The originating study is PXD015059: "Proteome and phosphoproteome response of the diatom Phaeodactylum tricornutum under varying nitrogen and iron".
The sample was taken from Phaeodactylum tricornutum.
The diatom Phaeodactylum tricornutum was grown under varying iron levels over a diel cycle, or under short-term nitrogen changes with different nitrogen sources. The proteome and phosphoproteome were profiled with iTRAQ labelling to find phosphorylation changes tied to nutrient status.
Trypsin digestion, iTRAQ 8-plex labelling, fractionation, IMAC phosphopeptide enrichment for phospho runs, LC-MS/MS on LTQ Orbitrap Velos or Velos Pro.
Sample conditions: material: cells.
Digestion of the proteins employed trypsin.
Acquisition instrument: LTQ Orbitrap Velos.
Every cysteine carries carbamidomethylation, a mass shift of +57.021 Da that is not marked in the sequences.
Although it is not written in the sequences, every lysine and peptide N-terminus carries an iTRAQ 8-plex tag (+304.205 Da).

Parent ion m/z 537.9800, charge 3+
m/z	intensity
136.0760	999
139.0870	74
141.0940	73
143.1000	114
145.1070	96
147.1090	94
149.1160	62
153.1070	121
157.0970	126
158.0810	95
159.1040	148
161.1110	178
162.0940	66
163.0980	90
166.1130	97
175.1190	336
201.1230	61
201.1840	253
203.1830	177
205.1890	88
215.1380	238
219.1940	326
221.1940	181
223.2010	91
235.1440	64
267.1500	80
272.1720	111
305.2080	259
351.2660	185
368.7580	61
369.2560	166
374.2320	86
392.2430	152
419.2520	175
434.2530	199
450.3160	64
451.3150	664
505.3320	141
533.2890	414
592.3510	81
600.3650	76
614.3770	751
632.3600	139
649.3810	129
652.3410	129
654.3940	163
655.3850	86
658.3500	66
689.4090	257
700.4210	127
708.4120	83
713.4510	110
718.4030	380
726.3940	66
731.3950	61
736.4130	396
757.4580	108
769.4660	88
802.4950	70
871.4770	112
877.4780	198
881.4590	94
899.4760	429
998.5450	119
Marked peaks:
- y1 +K, 451.3150
- y2 +Y, 614.3770
- y3 +V, 713.4510
- b1 +S, 392.2430
- b2 +I, 505.3320
- b3 +S, 592.3510
- b4 +G, 649.3810
- b5 +S, 736.4130
- b6 +Y, 899.4760
- b7 +V, 998.5450
- b5-H2O, 718.4030
- b6-H2O, 881.4590
- a6, 871.4770
- immonium Y, 136.0760
Top hit: SISGSYVYK
Match probability: 99%
Modifications: only the fixed ones; Formula: C60[13C]14H118N16[15N]2O21; Explained intensity: 40%; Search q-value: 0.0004; Protein match: Rab GDP dissociation inhibitor (PTTT1_LOCUS21044, A0A8J9S678); Location: 106-114; Taxon: Phaeodactylum tricornutum; Observed mass: 1610.918 Da